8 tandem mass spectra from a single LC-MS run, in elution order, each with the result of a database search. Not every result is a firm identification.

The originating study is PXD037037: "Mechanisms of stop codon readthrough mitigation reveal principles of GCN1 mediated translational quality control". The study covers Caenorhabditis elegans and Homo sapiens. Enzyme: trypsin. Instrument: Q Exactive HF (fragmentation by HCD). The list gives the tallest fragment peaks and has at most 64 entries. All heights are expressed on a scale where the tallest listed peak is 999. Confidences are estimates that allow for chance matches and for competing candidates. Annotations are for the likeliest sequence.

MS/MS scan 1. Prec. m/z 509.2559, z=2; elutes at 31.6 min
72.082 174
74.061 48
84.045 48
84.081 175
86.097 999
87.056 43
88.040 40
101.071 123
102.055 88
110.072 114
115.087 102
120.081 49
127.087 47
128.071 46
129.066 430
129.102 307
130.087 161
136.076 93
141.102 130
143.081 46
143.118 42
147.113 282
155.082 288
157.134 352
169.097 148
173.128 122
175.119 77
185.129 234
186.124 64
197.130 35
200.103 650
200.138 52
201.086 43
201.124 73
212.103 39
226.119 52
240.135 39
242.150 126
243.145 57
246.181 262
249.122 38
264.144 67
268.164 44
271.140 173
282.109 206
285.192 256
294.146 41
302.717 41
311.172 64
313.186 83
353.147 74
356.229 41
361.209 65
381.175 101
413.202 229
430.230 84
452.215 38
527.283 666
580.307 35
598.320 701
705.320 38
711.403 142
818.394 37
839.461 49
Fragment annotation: 147.11 y1, 246.18 y2, 361.21 y3, 705.32 y6, 129.07 b2, 200.10 b3, 313.19 b4, 129.10 y1-H2O, 130.09 y1-NH3, 101.07 a2, 285.19 a4, 242.15 int GAI, 72.08 immonium V, 84.08 immonium K-NH3, 86.10 immonium L/I, 88.04 immonium D
Matches:
1) AGAIAP[Oxidation]C[Carbamidomethyl]DVK: more likely than not

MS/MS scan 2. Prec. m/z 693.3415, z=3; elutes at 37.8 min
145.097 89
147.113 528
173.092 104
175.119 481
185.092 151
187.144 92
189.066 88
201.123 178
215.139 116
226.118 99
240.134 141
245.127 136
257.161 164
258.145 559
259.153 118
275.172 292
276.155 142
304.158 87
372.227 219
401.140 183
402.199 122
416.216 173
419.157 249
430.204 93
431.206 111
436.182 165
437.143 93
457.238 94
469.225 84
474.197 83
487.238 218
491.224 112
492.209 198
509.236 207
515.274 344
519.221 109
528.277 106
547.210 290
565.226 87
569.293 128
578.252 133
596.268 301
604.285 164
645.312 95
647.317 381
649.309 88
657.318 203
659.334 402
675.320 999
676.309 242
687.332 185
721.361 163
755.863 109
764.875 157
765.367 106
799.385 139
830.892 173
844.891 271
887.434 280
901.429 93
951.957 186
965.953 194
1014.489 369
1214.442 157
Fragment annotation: 147.11 y1, 276.16 y2, 657.32 b6, 528.28 b9^2, 721.36 b12^2, 764.88 b13^2, 844.89 b14^2, 901.43 b15^2, 965.95 b16^2, 258.15 y2-H2O, 951.96 y16-H2O^2, 755.86 b13-H2O^2, 687.33 precursor-NH3^3
Matches:
1) RAAETQLREEQESC[Carbamidomethyl]LEK as its M+1 isotope: more likely than not

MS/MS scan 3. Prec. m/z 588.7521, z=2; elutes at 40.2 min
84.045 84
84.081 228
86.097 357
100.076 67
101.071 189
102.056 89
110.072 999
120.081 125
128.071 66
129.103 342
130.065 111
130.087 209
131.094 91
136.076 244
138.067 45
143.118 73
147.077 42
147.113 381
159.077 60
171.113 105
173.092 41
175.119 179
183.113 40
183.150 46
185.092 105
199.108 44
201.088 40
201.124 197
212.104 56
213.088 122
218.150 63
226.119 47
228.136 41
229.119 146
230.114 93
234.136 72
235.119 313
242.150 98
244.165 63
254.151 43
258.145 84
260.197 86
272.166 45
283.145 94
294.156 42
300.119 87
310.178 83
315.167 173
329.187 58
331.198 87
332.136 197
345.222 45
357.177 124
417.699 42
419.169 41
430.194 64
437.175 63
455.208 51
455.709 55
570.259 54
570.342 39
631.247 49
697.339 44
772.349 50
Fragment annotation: 147.11 y1, 310.18 y2, 235.12 b2, 437.18 b4, 129.10 y1-H2O, 130.09 y1-NH3, 332.14 b3-H2O, 419.17 b4-H2O, 631.25 b6-H2O, 300.12 int PDS, 84.08 immonium K-NH3, 110.07 immonium H, 136.08 immonium Y
Matches:
1) HPDSPDW[Dioxidation]YK: highly likely
Modifications: dioxidation on W7
Formula: C53H69N13O18
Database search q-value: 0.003

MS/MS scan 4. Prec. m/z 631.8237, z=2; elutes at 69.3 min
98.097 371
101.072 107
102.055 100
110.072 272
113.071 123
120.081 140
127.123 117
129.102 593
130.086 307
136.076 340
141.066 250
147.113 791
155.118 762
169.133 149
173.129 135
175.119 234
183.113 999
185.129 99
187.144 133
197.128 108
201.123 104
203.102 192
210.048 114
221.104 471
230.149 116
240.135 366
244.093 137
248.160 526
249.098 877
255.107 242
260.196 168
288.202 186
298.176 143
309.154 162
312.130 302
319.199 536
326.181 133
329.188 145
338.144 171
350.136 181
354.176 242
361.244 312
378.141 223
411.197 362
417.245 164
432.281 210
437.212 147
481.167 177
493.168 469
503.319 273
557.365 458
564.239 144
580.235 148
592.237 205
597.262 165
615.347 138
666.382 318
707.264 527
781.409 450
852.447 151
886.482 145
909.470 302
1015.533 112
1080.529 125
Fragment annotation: 147.11 y1, 248.16 y2, 319.20 y3, 432.28 y4, 503.32 y5, 666.38 y6, 781.41 y7, 852.45 y8, 909.47 y9, 1080.53 y11, 183.11 b2, 240.14 b3, 354.18 b4, 411.20 b5, 597.26 b7, 129.10 y1-H2O, 130.09 y1-NH3, 230.15 y2-H2O, 580.24 b7-NH3, 98.10 a1, 155.12 a2, 326.18 a4, 185.13 int AL, 244.09 int GAD, 350.14 int ADY, 136.08 immonium Y
Matches:
1) [Delta:H(2)C(2)]-VGGNGADYALATK: highly likely
Modifications: an acetaldehyde adduct on the N-terminus
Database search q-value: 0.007

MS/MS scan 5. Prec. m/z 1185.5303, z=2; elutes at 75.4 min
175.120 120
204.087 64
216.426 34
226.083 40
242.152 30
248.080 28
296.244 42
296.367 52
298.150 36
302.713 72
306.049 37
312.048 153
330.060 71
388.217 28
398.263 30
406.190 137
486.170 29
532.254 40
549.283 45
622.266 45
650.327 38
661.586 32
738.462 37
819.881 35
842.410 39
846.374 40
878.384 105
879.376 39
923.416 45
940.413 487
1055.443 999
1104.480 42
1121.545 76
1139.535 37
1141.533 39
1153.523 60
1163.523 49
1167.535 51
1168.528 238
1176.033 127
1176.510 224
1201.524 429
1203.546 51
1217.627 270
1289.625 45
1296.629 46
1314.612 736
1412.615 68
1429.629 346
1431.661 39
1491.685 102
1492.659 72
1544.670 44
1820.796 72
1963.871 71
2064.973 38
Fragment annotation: 175.12 y1, 406.19 y3, 622.27 y5, 878.38 y7, 1104.48 y9, 1201.52 y10, 1314.61 y11, 1429.63 y12, 1544.67 y13, 846.37 y14^2, 1820.80 y15, 549.28 b5, 940.41 b8, 1055.44 b9, 1168.53 b10, 1491.69 b13, 1963.87 b17, 1412.62 y12-NH3, 532.25 b5-NH3, 1176.03 precursor-H2O^2, 1176.51 precursor-NH3^2
Matches:
1) AYTGREFDDLPPEQQSEAC[Carbamidomethyl]R as its M+1 isotope: almost certain
Modifications: carbamidomethylation on C19
Formula: C99H149N29O37S
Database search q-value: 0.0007

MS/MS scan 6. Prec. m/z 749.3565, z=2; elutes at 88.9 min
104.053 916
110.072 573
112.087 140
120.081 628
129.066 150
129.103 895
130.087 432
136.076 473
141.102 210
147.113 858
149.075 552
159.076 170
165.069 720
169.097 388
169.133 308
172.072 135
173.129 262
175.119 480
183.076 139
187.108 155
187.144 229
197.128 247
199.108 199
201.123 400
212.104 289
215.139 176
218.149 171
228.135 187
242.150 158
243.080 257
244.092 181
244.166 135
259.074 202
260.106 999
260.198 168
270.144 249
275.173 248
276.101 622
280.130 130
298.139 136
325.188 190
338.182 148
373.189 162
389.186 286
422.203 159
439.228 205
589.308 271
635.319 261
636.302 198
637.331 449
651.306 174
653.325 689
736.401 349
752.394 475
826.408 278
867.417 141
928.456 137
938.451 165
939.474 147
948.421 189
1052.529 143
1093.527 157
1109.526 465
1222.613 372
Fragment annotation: 338.18 y2, 439.23 y3, 653.33 y5, 752.39 y6, 867.42 y7, 938.45 y8, 1109.53 y10, 1222.61 y11, 276.10 b2, 389.19 b3, 422.20 y3-NH3, 635.32 y5-H2O, 636.30 y5-NH3, 212.10 b2-CH4SO, 259.07 b2-NH3, 325.19 b3-CH4SO, 104.05 immonium M, 112.09 immonium R-NH3, 136.08 immonium Y
Matches:
1) M[Oxidation]QLGNADVP[Oxidation]TTRY: more likely than not

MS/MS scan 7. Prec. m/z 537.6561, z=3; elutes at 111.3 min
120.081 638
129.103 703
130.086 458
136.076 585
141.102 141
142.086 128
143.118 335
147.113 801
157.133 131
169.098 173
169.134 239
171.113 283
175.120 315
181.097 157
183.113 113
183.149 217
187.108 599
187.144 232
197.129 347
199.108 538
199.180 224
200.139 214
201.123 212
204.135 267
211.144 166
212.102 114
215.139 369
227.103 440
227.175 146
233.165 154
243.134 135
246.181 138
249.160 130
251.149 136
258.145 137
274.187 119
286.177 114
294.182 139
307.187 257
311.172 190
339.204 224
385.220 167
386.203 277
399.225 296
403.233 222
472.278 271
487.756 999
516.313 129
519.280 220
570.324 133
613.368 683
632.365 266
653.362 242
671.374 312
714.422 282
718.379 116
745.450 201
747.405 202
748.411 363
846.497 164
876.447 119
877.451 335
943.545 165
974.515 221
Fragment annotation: 147.11 y1, 403.23 y3, 516.31 y4, 613.37 y5, 307.19 y5^2, 714.42 y6, 171.11 b2, 570.32 b5, 671.37 b6, 129.10 y1-H2O, 130.09 y1-NH3, 258.15 y2-NH3, 385.22 y3-H2O, 386.20 y3-NH3, 339.20 b3-H2O, 653.36 b6-H2O, 143.12 a2
Matches:
1) AVK[Carboxymethyl]VNTLITPLQQK: more likely than not

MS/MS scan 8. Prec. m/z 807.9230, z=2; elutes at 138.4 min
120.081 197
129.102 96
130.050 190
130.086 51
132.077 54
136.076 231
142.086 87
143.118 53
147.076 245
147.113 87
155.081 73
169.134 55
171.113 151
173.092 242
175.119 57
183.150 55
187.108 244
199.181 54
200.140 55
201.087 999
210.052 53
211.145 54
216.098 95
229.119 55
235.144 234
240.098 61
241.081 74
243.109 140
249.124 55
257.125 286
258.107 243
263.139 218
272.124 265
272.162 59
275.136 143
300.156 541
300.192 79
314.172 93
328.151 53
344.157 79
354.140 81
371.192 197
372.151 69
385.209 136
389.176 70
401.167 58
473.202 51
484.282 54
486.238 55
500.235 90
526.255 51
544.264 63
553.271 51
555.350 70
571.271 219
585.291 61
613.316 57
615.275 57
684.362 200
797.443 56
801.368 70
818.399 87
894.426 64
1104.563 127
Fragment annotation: 147.08 y1, 275.14 y2, 389.18 y3, 818.40 y7, 201.09 b2, 300.16 b3, 371.19 b4, 500.24 b5, 571.27 b6, 684.36 b7, 797.44 b8, 130.05 y1-NH3, 257.13 y2-H2O, 258.11 y2-NH3, 372.15 y3-NH3, 473.20 y4-NH3, 615.28 y6-NH3, 801.37 y7-NH3, 553.27 b6-H2O, 173.09 a2, 272.16 a3, 143.12 int VA-CO, 171.11 int VA, 216.10 int TN, 229.12 int EV, 243.11 int NQ, 272.12 int AEA, 300.19 int IK[Carboxymethyl], 314.17 int EAL, 344.16 int TNQ, 385.21 int AEAL
Matches:
1) AEVAEALIK[Carboxymethyl]AATNQQ: more likely than not